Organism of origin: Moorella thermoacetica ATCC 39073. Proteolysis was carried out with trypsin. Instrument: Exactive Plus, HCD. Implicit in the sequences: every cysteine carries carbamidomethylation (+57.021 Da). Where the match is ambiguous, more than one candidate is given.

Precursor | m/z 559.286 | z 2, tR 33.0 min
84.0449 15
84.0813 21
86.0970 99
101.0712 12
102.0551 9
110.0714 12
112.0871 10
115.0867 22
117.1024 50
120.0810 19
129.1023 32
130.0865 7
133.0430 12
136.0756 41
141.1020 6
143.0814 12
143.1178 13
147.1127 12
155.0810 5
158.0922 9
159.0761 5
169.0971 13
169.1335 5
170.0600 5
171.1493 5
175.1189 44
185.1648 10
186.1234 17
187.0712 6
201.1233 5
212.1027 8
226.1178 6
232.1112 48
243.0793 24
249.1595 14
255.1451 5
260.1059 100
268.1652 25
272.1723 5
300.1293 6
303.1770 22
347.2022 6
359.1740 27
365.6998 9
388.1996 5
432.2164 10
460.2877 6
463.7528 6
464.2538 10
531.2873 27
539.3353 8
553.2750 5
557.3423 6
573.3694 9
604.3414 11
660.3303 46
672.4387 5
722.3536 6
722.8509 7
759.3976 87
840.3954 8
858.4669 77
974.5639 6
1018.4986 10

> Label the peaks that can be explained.
y1 +R 175.1189, y3 +GA 303.1770, y4 +E 432.2164, y5 +V 531.2873, y6 +E 660.3303, y7 +V 759.3976, y8 +V 858.4669, y9 +C 1018.4986, b2 +VC 260.1059, b3 +V 359.1740, y1-NH3 158.0922, a2 232.1112, internal EG-CO 159.0761, internal EG 187.0712, immonium E-H2O 84.0449, immonium E 102.0551, immonium R-NH3 112.0871, immonium C(cam) 133.0430

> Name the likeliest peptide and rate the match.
{"VCVVEVEGAR": "99%"}

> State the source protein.
NAD(P)-dependent iron-only hydrogenase catalytic subunit (Moth_1717, Q2RHS0), residues 49 to 58 (other genes whose proteins hold it: 2).

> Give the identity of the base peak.
m/z 260.1059 is due to b2, that is, the first 2 residues (VC), charge 1+.

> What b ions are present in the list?
b2 and b3.